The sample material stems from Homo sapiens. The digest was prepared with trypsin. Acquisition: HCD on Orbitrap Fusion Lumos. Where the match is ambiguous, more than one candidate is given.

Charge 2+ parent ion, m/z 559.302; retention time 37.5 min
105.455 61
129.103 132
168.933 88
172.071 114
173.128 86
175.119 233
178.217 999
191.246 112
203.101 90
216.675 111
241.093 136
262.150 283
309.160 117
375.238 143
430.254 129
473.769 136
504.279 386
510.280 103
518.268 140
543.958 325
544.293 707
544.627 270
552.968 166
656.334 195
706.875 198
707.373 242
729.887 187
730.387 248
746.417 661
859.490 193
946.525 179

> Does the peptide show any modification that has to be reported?
Yes, it is modified: a diglycine remnant of ubiquitin on K5.

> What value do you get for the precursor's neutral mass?
Result 1116.589 Da; calc: (m/z − 1.00728) × 2.

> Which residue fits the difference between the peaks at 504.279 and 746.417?
The observed gap, 242.138, agrees with the residue mass of lysine (K) with a diglycine remnant of ubiquitin, 242.138.

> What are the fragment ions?
m/z 172.071: b2
m/z 175.119: y1
m/z 241.093: b3-H2O
m/z 375.238: y3
m/z 430.254: y6^2+
m/z 473.769: y7^2+
m/z 504.279: y4
m/z 746.417: y5
m/z 946.525: y7

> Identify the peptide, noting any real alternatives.
GNSIK[GG]ESIR
P(correct): 99%

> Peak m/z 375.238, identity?
The annotation at m/z 375.238 is y3, which stands for the last 3 residues (SIR), charge 1+.